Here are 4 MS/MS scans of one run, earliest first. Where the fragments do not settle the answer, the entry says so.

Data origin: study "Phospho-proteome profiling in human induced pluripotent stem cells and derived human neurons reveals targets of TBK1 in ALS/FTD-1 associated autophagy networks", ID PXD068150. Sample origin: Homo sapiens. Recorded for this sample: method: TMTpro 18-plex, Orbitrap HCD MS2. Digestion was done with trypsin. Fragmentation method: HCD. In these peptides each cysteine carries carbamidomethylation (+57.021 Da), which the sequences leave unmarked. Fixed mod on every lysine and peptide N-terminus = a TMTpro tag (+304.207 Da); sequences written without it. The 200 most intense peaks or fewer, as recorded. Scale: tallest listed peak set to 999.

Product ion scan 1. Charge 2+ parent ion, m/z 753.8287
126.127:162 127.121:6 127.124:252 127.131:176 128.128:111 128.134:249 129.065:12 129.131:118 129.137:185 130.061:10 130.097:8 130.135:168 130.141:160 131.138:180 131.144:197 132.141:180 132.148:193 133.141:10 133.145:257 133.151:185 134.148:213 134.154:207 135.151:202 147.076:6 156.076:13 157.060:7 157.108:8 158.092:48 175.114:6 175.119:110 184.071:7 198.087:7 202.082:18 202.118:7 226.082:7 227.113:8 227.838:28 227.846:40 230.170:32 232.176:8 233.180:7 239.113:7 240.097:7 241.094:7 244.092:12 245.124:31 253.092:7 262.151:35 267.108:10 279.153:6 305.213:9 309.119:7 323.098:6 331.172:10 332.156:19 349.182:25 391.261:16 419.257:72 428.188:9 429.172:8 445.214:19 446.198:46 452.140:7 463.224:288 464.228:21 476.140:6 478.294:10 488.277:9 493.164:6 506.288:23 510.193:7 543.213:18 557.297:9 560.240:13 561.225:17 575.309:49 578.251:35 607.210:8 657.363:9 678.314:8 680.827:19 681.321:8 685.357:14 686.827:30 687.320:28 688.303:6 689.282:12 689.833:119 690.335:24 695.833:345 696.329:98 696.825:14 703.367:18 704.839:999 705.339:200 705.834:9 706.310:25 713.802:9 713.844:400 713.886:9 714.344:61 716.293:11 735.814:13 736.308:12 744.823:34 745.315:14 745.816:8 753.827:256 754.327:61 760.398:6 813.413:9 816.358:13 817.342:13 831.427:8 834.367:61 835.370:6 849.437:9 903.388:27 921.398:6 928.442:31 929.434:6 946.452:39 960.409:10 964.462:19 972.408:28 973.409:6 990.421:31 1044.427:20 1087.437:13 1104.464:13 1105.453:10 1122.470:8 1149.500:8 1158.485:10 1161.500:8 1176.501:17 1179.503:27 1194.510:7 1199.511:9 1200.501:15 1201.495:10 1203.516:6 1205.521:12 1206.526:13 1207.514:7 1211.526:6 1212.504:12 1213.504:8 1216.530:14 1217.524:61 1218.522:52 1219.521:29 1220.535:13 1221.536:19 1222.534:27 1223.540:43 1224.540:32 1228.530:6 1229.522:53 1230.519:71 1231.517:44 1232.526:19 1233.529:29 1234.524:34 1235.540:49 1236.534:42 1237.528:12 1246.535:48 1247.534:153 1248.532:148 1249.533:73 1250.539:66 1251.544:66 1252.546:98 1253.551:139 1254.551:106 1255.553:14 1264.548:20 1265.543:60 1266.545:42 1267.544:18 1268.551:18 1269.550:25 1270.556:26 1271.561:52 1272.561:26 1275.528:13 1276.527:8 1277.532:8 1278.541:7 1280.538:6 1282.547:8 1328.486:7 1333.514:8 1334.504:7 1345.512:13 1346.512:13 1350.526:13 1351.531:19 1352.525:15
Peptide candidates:
1) NSS[Phospho]QQDNSSR (very high)
PTMs: phosphorylation on S3
Matched peaks: 126.127 = tag reporter; 127.121 = tag reporter; 127.124 = tag reporter; 127.131 = tag reporter; 128.128 = tag reporter; 128.134 = tag reporter; 129.131 = tag reporter; 129.137 = tag reporter; 130.135 = tag reporter; 130.141 = tag reporter; 131.138 = tag reporter; 131.144 = tag reporter; 132.141 = tag reporter; 132.148 = tag reporter; 133.141 = tag reporter; 133.145 = tag reporter; 133.151 = tag reporter; 134.148 = tag reporter; 134.154 = tag reporter; 135.151 = tag reporter; 157.108 = y(1)-H2O+; 158.092 = y(1)-NH3+; 175.119 = y(1)+; 184.071 = NS-H2O internal; 202.082 = NS internal; 244.092 = QD internal; 245.124 = y(2)-NH3+; 262.151 = y(2)+; 305.213 = whole tag; 331.172 = y(3)-H2O+; 332.156 = y(3)-NH3+; 349.182 = y(3)+; 391.261 = a(1)+; 419.257 = b(1)+; 445.214 = y(4)-H2O+; 446.198 = y(4)-NH3+; 463.224 = y(4)+; 464.228 = y(4)+ isotope; 478.294 = a(2)+; 488.277 = b(2)-H2O+; 506.288 = b(2)+; 560.240 = y(5)-H2O+; 561.225 = y(5)-NH3+; 575.309 = b(3)-H3PO4+; 578.251 = y(5)+; 688.303 = y(6)-H2O+; 689.282 = y(6)-NH3+; 703.367 = b(4)-H3PO4+; 704.839 = precursor-H3PO4++; 705.339 = precursor-H3PO4++ isotope; 706.310 = y(6)+; 744.823 = precursor-H2O++; 745.315 = precursor-NH3++; 745.816 = precursor-NH3++ isotope; 753.827 = precursor++; 754.327 = precursor++ isotope; 816.358 = y(7)-H2O+; 817.342 = y(7)-NH3+; 831.427 = b(5)-H3PO4+; 834.367 = y(7)+; 835.370 = y(7)+ isotope; 903.388 = y(8)-H3PO4+; 946.452 = b(6)-H3PO4+; 990.421 = y(9)-H3PO4+; 1044.427 = b(6)+

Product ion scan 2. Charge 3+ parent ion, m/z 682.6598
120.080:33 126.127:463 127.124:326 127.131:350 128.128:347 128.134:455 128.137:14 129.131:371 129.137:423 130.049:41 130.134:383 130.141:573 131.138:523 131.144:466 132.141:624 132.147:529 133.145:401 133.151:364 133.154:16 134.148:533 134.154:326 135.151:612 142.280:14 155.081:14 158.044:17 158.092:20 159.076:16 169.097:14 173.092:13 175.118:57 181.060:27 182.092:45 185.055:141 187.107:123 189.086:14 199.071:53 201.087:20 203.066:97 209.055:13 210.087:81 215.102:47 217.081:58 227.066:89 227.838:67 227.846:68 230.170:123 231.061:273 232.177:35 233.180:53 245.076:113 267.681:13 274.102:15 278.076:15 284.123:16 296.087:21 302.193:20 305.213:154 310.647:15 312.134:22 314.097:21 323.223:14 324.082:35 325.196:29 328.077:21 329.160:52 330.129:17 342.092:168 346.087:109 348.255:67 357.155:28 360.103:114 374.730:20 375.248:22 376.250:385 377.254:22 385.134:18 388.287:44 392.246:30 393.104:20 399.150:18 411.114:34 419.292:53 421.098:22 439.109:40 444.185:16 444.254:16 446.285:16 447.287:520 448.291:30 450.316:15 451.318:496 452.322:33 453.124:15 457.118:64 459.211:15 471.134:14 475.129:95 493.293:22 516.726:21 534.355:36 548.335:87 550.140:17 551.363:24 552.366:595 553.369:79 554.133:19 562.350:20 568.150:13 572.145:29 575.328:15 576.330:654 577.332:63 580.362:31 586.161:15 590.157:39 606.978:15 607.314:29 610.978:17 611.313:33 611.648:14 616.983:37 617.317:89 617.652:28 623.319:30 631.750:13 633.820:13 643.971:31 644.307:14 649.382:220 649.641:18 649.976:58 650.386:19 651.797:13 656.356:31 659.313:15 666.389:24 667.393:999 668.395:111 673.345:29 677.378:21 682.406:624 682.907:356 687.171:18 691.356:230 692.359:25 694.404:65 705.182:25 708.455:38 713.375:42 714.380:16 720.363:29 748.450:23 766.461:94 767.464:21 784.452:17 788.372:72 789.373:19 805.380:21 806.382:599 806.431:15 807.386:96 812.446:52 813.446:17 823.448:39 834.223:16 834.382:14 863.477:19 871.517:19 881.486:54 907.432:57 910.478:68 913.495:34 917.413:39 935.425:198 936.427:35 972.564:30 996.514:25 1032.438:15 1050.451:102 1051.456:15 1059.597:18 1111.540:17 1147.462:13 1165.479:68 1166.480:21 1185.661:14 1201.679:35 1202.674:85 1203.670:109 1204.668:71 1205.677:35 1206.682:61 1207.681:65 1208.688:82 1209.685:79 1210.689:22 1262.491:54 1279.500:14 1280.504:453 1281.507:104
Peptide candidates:
1) AAEDDEDDDVDTK (very high)
PTMs: only the fixed ones
Matched peaks: 126.127 = tag reporter; 127.124 = tag reporter; 127.131 = tag reporter; 128.128 = tag reporter; 128.134 = tag reporter; 128.137 = tag reporter; 129.131 = tag reporter; 129.137 = tag reporter; 130.134 = tag reporter; 130.141 = tag reporter; 131.138 = tag reporter; 131.144 = tag reporter; 132.141 = tag reporter; 132.147 = tag reporter; 133.145 = tag reporter; 133.151 = tag reporter; 133.154 = tag reporter; 134.148 = tag reporter; 134.154 = tag reporter; 135.151 = tag reporter; 173.092 = AE-CO internal; 187.107 = DV-CO internal; 189.086 = DT-CO internal; 199.071 = DT-H2O internal; 201.087 = AE internal; 203.066 = DD-CO internal; 215.102 = DV internal; 217.081 = DT internal; 227.066 = ED-H2O internal; 231.061 = DD internal; 245.076 = ED internal; 267.681 = y(2)-H2O++; 305.213 = whole tag; 325.196 = y(3)-H2O++; 330.129 = DDV internal; 342.092 = EDD-H2O internal; 346.087 = DDD internal; 348.255 = a(1)+; 360.103 = EDD internal; 374.730 = y(4)-H2O++; 376.250 = b(1)+; 377.254 = b(1)+ isotope; 419.292 = a(2)+; 447.287 = b(2)+; 448.291 = b(2)+ isotope; 451.318 = y(1)+; 452.322 = y(1)+ isotope; 475.129 = DDED internal; 534.355 = y(2)-H2O+; 548.335 = a(3)+; 552.366 = y(2)+; 553.369 = y(2)+ isotope; 576.330 = b(3)+; 577.332 = b(3)+ isotope; 649.382 = y(3)-H2O+; 650.386 = y(3)-H2O+ isotope; 667.393 = y(3)+; 668.395 = y(3)+ isotope; 673.345 = b(4)-H2O+; 691.356 = b(4)+; 692.359 = b(4)+ isotope; 748.450 = y(4)-H2O+; 766.461 = y(4)+; 767.464 = y(4)+ isotope; 788.372 = b(5)-H2O+; 789.373 = b(5)-H2O+ isotope; 806.382 = b(5)+; 807.386 = b(5)+ isotope; 863.477 = y(5)-H2O+; 881.486 = y(5)+; 907.432 = a(6)+; 917.413 = b(6)-H2O+; 935.425 = b(6)+; 936.427 = b(6)+ isotope; 996.514 = y(6)+; 1032.438 = b(7)-H2O+; 1050.451 = b(7)+; 1051.456 = b(7)+ isotope; 1111.540 = y(7)+; 1147.462 = b(8)-H2O+; 1165.479 = b(8)+; 1166.480 = b(8)+ isotope; 1262.491 = b(9)-H2O+; 1280.504 = b(9)+; 1281.507 = b(9)+ isotope
Probably co-isolated: STYGVTK (2+), giving 493.293 = b(2)+; 656.356 = b(3)+; 708.455 = y(4)+; 713.375 = b(4)+; 812.446 = b(5)+; 871.517 = y(5)+; 913.495 = b(6)+; 972.564 = y(6)+

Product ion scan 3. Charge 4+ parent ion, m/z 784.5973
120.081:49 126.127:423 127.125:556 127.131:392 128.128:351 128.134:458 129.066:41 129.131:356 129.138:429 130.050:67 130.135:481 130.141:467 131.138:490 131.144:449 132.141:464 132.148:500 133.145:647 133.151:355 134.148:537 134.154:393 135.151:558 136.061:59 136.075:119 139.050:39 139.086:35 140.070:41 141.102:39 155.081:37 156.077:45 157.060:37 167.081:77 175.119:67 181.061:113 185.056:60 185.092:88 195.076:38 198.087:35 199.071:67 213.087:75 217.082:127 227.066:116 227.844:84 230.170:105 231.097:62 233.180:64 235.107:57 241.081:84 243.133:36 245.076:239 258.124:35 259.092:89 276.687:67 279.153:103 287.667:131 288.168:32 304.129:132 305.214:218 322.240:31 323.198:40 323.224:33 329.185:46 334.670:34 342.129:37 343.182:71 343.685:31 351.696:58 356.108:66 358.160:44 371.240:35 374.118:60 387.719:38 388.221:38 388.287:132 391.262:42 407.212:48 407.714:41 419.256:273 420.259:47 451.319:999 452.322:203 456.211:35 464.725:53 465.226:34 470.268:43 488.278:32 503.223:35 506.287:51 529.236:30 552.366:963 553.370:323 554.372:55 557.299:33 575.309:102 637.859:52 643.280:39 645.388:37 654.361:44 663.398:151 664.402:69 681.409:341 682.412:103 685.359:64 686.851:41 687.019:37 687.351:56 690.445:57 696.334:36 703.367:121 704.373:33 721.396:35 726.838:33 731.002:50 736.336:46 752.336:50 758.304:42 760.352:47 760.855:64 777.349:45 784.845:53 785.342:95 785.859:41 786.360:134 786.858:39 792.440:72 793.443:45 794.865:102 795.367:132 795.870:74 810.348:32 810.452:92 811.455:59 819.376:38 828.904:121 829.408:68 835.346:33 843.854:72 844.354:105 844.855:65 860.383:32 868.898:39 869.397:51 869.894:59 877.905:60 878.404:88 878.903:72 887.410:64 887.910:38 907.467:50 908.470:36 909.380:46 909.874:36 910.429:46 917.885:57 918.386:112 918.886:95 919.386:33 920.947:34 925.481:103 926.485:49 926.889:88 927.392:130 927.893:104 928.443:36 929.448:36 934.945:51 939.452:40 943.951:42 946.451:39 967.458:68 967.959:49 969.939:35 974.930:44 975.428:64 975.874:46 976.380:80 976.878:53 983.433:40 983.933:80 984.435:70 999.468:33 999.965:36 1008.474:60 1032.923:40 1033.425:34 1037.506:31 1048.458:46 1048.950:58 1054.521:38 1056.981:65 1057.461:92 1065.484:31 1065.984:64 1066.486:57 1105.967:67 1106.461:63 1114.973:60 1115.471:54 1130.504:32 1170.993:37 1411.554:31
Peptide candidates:
1) NSS[Phospho]QQDNSSRES[Phospho]PSLEDEETK (low)
2) NSSQQDNSS[Phospho]RES[Phospho]PSLEDEETK (very low)
3) NSSQQDNS[Phospho]SRES[Phospho]PSLEDEETK (very low)
4) NSS[Phospho]QQDNS[Phospho]SRESPSLEDEETK (very low)
Matched peaks for the leading candidate: 126.127 = tag reporter; 127.125 = tag reporter; 127.131 = tag reporter; 128.128 = tag reporter; 128.134 = tag reporter; 129.131 = tag reporter; 129.138 = tag reporter; 130.135 = tag reporter; 130.141 = tag reporter; 131.138 = tag reporter; 131.144 = tag reporter; 132.141 = tag reporter; 132.148 = tag reporter; 133.145 = tag reporter; 133.151 = tag reporter; 134.148 = tag reporter; 134.154 = tag reporter; 135.151 = tag reporter; 167.081 = PS-H2O internal; 185.092 = PS internal; 213.087 = ET-H2O internal; 217.082 = ED-CO internal; 227.066 = ED-H2O internal; 231.097 = ET internal; 241.081 = EE-H2O internal; 243.133 = LE internal; 245.076 = ED internal; 259.092 = EE internal; 276.687 = y(2)++; 305.214 = whole tag; 356.108 = EDE-H2O internal; 358.160 = LED internal; 374.118 = EDE internal; 391.262 = a(1)+; 419.256 = b(1)+; 420.259 = b(1)+ isotope; 451.319 = y(1)+; 452.322 = y(1)+ isotope; 488.278 = b(2)-H2O+; 506.287 = b(2)+; 552.366 = y(2)+; 553.370 = y(2)+ isotope; 554.372 = y(2)+ 2nd isotope; 575.309 = b(3)-H3PO4+; 663.398 = y(3)-H2O+; 664.402 = y(3)-H2O+ isotope; 681.409 = y(3)+; 682.412 = y(3)+ isotope; 703.367 = b(4)-H3PO4+; 704.373 = b(4)-H3PO4+ isotope; 760.352 = b(11)-H3PO4++; 760.855 = b(11)-H3PO4++ isotope; 792.440 = y(4)-H2O+; 793.443 = y(4)-H2O+ isotope; 810.452 = y(4)+; 811.455 = y(4)+ isotope; 843.854 = b(12)-H3PO4++; 844.354 = b(12)-H3PO4++ isotope; 844.855 = b(12)-H3PO4++ 2nd isotope; 907.467 = y(5)-H2O+; 908.470 = y(5)-H2O+ isotope; 925.481 = y(5)+; 926.485 = y(5)+ isotope; 946.451 = b(6)-H3PO4+; 975.874 = b(14)-H2O++; 976.380 = b(14)-NH3++; 976.878 = b(14)-NH3++ isotope; 1032.923 = b(15)-NH3++; 1033.425 = b(15)-NH3++ isotope; 1054.521 = y(6)+

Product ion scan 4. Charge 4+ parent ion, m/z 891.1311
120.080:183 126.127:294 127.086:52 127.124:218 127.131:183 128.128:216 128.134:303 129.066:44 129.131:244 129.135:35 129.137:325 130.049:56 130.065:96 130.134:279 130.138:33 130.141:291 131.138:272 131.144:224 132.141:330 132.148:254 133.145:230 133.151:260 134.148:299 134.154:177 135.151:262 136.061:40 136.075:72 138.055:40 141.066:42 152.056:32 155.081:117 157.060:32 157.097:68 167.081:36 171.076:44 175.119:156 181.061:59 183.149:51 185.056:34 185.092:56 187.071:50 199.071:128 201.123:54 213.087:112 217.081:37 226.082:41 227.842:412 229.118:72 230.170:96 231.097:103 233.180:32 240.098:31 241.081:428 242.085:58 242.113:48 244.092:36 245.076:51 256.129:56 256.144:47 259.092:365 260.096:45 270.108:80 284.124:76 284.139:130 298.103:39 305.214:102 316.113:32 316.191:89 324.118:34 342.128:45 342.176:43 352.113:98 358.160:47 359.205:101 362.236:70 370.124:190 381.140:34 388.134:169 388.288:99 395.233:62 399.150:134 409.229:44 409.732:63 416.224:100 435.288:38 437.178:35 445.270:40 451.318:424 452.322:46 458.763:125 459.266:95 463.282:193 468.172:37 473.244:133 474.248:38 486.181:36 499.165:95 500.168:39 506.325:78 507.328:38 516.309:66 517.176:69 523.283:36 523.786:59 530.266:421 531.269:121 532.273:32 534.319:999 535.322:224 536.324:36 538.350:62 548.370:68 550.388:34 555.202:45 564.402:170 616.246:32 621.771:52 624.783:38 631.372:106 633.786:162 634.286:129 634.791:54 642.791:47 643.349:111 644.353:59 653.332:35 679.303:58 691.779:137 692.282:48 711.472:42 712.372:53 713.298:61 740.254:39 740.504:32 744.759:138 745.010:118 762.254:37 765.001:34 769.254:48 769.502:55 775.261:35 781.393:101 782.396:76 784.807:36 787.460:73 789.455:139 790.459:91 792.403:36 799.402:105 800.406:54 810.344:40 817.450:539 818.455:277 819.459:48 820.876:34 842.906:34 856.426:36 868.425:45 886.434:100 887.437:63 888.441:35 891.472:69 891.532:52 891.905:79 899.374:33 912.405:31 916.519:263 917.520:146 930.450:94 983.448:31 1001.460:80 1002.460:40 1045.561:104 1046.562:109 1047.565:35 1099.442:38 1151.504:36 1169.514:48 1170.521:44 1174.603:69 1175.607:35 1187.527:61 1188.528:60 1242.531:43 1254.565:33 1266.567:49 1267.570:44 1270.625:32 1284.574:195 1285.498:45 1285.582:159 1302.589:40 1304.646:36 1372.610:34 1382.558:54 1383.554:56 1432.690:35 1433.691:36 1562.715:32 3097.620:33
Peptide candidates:
1) GTAPWVEEEEEEEEGSSPGEDSSS[Phospho]LGGGPSR (high)
2) GTAPWVEEEEEEEEGSSPGEDSS[Phospho]SLGGGPSR (very low)
PTMs: phosphorylation on S24
Matched peaks for the leading candidate: 126.127 = tag reporter; 127.124 = tag reporter; 127.131 = tag reporter; 128.128 = tag reporter; 128.134 = tag reporter; 129.131 = tag reporter; 129.135 = tag reporter; 129.137 = tag reporter; 130.134 = tag reporter; 130.138 = tag reporter; 130.141 = tag reporter; 131.138 = tag reporter; 131.144 = tag reporter; 132.141 = tag reporter; 132.148 = tag reporter; 133.145 = tag reporter; 133.151 = tag reporter; 134.148 = tag reporter; 134.154 = tag reporter; 135.151 = tag reporter; 175.119 = y(1)+; 242.113 = SPG internal; 284.124 = PGE internal; 298.103 = EEG-H2O internal; 305.214 = whole tag; 316.113 = EEG internal; 342.176 = y(3)-NH3+; 358.160 = VEE internal; 359.205 = y(3)+; 362.236 = b(1)+; 370.124 = EEE-H2O internal; 388.134 = EEE internal; 399.150 = PGED internal; 416.224 = y(4)+; 435.288 = a(2)+; 445.270 = b(2)-H2O+; 463.282 = b(2)+; 473.244 = y(5)+; 474.248 = y(5)+ isotope; 486.181 = PGEDS internal; 506.325 = a(3)+; 507.328 = a(3)+ isotope; 516.309 = b(3)-H2O+; 517.176 = EEEE internal; 530.266 = y(6)+; 531.269 = y(6)+ isotope; 532.273 = y(6)+ 2nd isotope; 534.319 = b(3)+; 535.322 = b(3)+ isotope; 536.324 = b(3)+ 2nd isotope; 631.372 = b(4)+; 642.791 = y(14)-H3PO4++; 643.349 = y(7)+; 644.353 = y(7)+ isotope; 691.779 = y(14)++; 692.282 = y(14)++ isotope; 712.372 = y(8)-H3PO4+; 789.455 = a(5)+; 790.459 = a(5)+ isotope; 799.402 = y(9)-H3PO4+; 800.406 = y(9)-H3PO4+ isotope; 810.344 = y(8)+; 817.450 = b(5)+; 818.455 = b(5)+ isotope; 819.459 = b(5)+ 2nd isotope; 886.434 = y(10)-H3PO4+; 887.437 = y(10)-H3PO4+ isotope; 888.441 = y(10)-H3PO4+ 2nd isotope; 916.519 = b(6)+; 917.520 = b(6)+ isotope; 1001.460 = y(11)-H3PO4+; 1002.460 = y(11)-H3PO4+ isotope; 1045.561 = b(7)+; 1046.562 = b(7)+ isotope; 1047.565 = b(7)+ 2nd isotope; 1099.442 = y(11)+; 1174.603 = b(8)+; 1175.607 = b(8)+ isotope; 1187.527 = y(13)-H3PO4+; 1188.528 = y(13)-H3PO4+ isotope; 1284.574 = y(14)-H3PO4+; 1285.498 = y(13)+; 1285.582 = y(14)-H3PO4+ isotope; 1382.558 = y(14)+; 1383.554 = y(14)+ isotope; 1432.690 = b(10)+; 1433.691 = b(10)+ isotope